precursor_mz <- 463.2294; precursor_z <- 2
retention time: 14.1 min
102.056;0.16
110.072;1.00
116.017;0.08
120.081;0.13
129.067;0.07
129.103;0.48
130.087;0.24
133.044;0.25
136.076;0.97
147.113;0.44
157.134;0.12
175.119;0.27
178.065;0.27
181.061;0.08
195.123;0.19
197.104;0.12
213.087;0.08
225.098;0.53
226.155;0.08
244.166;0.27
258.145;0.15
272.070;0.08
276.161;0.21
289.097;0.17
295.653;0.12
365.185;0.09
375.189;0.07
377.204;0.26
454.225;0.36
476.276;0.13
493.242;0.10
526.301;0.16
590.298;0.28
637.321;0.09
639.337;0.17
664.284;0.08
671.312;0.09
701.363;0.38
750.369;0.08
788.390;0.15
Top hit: HSPWSSPK, 99%
Mods: none; Chemical formula: C42H60N12O12; Calculated monoisotopic mass: 924.4454 Da; Precursor mass error: -1.2 ppm; Bonds covered: 4 of 7; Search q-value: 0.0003; Species: Homo sapiens; Observed mass: 924.444 Da
Peak annotations:
y1 147.11
y2 244.17
y6 701.36
y7 788.39
b2 225.10
y1-H2O 129.10
y1-NH3 130.09
y2-H2O 226.16
b6-H2O 664.28
a2 197.10
parent-H2O++ 454.23
H immonium 110.07

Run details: Sample species: Homo sapiens. Conditions of this sample: run type: pooled QC; method: Q Exactive HF-X, label-free data-dependent acquisition, unfractionated. The sample was digested using trypsin. Fragmentation by HCD.